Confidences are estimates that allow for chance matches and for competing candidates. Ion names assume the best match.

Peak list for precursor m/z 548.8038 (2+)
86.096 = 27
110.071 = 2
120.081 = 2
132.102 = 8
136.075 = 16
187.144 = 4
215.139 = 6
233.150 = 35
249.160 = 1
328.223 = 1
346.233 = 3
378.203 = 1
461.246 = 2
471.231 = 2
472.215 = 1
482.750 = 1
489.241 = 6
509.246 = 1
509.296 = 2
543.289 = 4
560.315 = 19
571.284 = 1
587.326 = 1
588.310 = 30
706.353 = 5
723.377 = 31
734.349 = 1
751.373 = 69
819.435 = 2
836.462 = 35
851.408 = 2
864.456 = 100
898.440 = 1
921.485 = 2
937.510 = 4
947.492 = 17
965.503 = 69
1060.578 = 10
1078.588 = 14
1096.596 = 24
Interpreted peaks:
y1 +L	132.102
y2 +T	233.150
y3 +I	346.233
y4 +Y	509.296
b5	489.241
b6 +V	588.310
b7 +Y	751.373
b8 +I	864.456
b9 +T	965.503
y2-H2O	215.139
y3-H2O	328.223
b5-H2O	471.231
b5-NH3	472.215
b6-NH3	571.284
b7-NH3	734.349
b9-H2O	947.492
a5	461.246
a6	560.315
a7	723.377
a8	836.462
a9	937.510
prec	1096.596
internal-YIT	378.203
immonium L/I	86.096
immonium Y	136.075
Suggested sequence: RTSGSVYITL - 99%
Intensity explained: 91%; Protein's organism: Homo sapiens; Neutral mass: 1095.593 Da; Order taken from the database: R1-S5

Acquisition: Sample species: Homo sapiens. Recorded for this sample: run type: fraction series; strain: SK-N-MC expressing HLA-A*02:01; material: cells; health: Ewing sarcoma; treatment: untreated; extract: HLA class I peptides (bb7.2 immunoprecipitation); fraction: 2. Note that the peptides were measured with no protease digestion. Measurements were performed with Orbitrap Fusion as the instrument.